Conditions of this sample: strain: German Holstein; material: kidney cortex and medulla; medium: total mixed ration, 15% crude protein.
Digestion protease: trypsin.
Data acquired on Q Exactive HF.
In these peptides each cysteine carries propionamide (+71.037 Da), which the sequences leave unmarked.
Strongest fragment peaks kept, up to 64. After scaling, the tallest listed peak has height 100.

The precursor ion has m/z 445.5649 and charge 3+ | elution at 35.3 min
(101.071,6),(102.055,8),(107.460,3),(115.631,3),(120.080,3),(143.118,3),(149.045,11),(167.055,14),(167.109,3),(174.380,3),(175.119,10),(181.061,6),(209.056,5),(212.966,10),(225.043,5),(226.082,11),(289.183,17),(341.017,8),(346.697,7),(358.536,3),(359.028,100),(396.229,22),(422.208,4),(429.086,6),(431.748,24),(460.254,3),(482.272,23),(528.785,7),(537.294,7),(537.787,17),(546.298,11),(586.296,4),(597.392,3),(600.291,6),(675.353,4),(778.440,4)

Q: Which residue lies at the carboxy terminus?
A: The residue is arginine (R).

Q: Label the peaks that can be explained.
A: 101.07 is Imm-Q, 102.06 is a1, 120.08 is Imm-F, 175.12 is y1, 226.08 is b2-H2O, 289.18 is y4^2, 346.70 is y5^2, 396.23 is y6^2, 431.75 is y7^2, 482.27 is y8^2, 537.29 is y9-H2O^2, 537.79 is y9-NH3^2, 546.30 is y9^2, 675.35 is y5-NH3

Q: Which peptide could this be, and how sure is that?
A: ENQTAVDVFRR (confident)